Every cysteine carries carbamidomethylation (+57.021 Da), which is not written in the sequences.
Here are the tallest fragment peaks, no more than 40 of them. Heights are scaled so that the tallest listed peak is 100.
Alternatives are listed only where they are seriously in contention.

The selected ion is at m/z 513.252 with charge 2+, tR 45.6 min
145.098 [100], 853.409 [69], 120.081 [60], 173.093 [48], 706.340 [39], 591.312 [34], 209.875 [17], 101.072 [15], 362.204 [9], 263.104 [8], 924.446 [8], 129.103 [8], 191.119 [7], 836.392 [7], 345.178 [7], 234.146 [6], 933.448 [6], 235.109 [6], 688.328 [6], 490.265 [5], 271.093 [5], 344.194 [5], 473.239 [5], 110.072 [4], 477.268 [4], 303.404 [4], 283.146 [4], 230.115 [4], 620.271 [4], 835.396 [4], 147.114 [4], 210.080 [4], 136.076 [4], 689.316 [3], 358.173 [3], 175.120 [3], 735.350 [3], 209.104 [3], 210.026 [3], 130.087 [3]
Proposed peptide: TAFDTQQSK (near certain, 99%)
Molecular formula: C43H68N12O17
Monoisotopic mass: 1024.4825 Da
Backbone bonds with an ion: 8 of 8
Residues the ladder does not order: none
Assignments: imm Q = 101.072, imm F = 120.081, y1-H2O = 129.103, y1-NH3 = 130.087, a2 = 145.098, y1 = 147.114, b2 = 173.093, internal TQ = 230.115, y2 = 234.146, internal FD-CO = 235.109, internal FD = 263.104, y3-H2O = 344.194, y3-NH3 = 345.178, internal TQQ = 358.173, y3 = 362.204, y4-NH3 = 473.239, y4 = 490.265, y5 = 591.312, y6-H2O = 688.328, y6-NH3 = 689.316, y6 = 706.340, y7-H2O = 835.396, y7 = 853.409, y8 = 924.446

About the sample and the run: Source organism: Drosophila melanogaster. Digested with trypsin. Fragmentation = HCD.